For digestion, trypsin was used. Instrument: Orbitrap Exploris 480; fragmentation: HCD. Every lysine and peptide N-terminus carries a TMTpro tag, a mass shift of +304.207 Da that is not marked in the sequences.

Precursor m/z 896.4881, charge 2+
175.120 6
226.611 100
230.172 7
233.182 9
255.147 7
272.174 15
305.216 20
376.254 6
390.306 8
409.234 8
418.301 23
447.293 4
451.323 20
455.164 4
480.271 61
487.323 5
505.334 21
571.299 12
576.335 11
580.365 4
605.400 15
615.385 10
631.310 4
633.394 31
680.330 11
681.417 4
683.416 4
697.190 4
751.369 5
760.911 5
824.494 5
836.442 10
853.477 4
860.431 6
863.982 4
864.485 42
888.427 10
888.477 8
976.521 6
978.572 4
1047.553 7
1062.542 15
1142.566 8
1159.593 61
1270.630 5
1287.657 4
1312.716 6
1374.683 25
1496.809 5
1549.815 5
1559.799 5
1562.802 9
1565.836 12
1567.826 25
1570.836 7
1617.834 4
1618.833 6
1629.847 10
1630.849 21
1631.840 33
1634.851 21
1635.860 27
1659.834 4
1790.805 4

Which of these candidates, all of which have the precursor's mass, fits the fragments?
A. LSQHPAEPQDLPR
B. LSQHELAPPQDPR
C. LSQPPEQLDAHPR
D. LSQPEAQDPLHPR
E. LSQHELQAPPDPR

Answer: C
Matched b and y ions stand at 10 for A, 10 for B, 14 for C, 12 for D and 10 for E.

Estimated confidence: high
What each peak is: y1 at 175.120; y2-NH3 at 255.147; y2 at 272.174; cleaved tag at 305.216; a1 at 390.306; y3 at 409.234; b1 at 418.301; y4 at 480.271; b2-H2O at 487.323; b2 at 505.334; y10-H2O++ at 571.299; a3 at 605.400; b3-H2O at 615.385; b3 at 633.394; internal PPEQLD at 680.330; b11++ at 760.911; y7 at 836.442; y9 at 1062.542; y10-NH3 at 1142.566; y10 at 1159.593; y11-NH3 at 1270.630; y11 at 1287.657; b9 at 1312.716; y12 at 1374.683